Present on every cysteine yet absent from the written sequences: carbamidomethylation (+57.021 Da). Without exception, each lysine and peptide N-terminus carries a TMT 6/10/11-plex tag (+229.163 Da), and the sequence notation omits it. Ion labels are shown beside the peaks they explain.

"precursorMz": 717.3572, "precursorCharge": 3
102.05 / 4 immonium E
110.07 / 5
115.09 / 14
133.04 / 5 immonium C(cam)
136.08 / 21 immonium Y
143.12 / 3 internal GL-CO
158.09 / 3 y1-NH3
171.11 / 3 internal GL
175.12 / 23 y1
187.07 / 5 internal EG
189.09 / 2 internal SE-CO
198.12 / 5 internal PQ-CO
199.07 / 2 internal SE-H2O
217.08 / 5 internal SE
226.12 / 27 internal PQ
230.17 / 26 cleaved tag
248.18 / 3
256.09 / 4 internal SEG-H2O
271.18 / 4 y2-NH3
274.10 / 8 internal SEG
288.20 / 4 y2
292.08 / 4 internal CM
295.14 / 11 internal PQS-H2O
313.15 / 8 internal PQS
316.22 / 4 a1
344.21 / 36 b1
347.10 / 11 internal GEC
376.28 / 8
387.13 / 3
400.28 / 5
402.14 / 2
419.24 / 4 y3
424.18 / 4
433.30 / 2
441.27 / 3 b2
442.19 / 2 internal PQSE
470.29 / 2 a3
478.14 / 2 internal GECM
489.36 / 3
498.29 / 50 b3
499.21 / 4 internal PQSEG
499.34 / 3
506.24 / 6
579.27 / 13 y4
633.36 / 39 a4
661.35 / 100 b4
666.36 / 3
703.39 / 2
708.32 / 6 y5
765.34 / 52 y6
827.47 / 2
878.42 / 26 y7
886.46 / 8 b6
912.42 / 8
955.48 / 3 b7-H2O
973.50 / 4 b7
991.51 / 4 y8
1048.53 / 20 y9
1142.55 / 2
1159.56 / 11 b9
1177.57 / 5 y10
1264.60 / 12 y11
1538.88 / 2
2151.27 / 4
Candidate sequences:
1) NPGYPQSEGLLGECMIR: 0.99
Calculated mass: 2149.0499 Da
Error: -0.1 ppm
Intensity explained: 88%
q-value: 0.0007
Observed mass: 2149.050 Da

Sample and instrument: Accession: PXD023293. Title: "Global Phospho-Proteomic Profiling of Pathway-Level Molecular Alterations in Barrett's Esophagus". Species: Homo sapiens. Recorded for this sample: material: esophageal biopsy; multiplexed: Barrett's esophagus, paired adjacent normal and non-Barrett's control biopsies. Proteins were digested with trypsin. Mass spectrometer used: Q Exactive HF-X. Peaks come from MaxQuant's processed lists, in which most multiply charged fragments are given as 1+.